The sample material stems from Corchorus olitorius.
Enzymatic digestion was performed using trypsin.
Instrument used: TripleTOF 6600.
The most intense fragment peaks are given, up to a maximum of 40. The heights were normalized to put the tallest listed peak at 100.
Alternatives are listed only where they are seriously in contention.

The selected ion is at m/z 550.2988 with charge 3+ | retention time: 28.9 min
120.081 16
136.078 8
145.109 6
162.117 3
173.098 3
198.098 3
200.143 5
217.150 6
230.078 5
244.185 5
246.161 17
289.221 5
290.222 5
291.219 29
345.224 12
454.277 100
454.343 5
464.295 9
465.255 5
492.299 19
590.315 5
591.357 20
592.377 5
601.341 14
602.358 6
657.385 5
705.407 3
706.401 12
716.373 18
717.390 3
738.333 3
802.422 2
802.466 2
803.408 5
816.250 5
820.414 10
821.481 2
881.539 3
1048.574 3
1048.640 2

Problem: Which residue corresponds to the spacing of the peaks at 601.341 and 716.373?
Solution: For a gap of 115.032, the match is aspartate (D), with residue mass 115.027.

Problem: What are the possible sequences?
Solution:
- [iTRAQ4plex]-TVFVDNIDFYK[iTRAQ4plex]	99%

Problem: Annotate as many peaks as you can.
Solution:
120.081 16 imm(F)
136.078 8 imm(Y)
145.109 6 intact tag
162.117 3 n/a
173.098 3 n/a
198.098 3 n/a
200.143 5 n/a
217.150 6 n/a
230.078 5 int(DN)
244.185 5 n/a
246.161 17 b1
289.221 5 n/a
290.222 5 n/a
291.219 29 y1
345.224 12 b2
454.277 100 y2
454.343 5 n/a
464.295 9 a3
465.255 5 n/a
492.299 19 b3
590.315 5 n/a
591.357 20 b4
592.377 5 n/a
601.341 14 y3
602.358 6 n/a
657.385 5 n/a
705.407 3 n/a
706.401 12 b5
716.373 18 y4
717.390 3 n/a
738.333 3 n/a
802.422 2 b6-18
802.466 2 n/a
803.408 5 b6-17
816.250 5 n/a
820.414 10 b6
821.481 2 n/a
881.539 3 n/a
1048.574 3 b8
1048.640 2 n/a

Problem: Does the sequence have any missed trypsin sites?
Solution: None.

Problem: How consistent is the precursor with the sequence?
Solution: Since the calculated m/z is 550.2990, the error works out to -0.4 ppm.

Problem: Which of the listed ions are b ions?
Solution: b1, b2, b3, b4, b5, b6 and b8.